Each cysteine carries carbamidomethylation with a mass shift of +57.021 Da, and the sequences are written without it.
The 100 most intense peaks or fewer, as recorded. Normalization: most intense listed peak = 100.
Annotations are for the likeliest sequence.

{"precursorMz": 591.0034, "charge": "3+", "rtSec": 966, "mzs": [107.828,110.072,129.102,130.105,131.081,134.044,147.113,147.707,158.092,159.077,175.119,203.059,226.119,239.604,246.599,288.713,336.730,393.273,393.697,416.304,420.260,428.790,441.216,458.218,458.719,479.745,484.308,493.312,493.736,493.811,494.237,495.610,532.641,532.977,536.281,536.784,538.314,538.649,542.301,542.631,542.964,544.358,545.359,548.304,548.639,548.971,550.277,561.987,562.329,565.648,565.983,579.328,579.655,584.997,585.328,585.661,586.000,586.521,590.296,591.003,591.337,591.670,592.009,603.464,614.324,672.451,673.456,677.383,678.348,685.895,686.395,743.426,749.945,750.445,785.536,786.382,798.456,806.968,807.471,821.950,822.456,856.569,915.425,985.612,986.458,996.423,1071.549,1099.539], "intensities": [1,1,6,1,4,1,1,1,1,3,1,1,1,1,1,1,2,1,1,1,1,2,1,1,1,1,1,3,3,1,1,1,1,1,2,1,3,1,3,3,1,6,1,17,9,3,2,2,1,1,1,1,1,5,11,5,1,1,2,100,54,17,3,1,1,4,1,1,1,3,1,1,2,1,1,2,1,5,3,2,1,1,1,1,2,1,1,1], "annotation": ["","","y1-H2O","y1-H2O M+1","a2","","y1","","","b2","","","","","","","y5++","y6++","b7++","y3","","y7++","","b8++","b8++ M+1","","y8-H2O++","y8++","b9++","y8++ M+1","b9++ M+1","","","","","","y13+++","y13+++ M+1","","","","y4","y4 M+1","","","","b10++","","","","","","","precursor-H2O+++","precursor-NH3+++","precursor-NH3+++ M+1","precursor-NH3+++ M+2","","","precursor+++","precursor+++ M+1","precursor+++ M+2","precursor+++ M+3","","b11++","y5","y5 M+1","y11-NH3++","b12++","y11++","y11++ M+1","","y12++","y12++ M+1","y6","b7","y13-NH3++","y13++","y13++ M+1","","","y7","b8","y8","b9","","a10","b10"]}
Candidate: SANKNRDEAIKQLRK
Confidence: 99%
Modifications: none
Theoretical neutral mass: 1769.9860 Da
Organism: Homo sapiens
Measured neutral mass: 1769.988 Da
Order not fixed by the main ion series: S1-A2, N5-D7, L13-R14

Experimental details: The analysed material came from Homo sapiens. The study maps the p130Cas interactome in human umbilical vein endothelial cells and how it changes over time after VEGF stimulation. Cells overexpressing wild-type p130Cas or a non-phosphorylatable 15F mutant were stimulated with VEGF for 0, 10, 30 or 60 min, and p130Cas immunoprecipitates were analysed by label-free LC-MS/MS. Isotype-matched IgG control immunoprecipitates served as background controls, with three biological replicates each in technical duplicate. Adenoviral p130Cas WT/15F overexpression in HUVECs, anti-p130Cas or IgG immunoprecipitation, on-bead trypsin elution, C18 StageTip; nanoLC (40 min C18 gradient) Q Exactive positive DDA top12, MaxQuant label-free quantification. MS2 fragmentation method: HCD.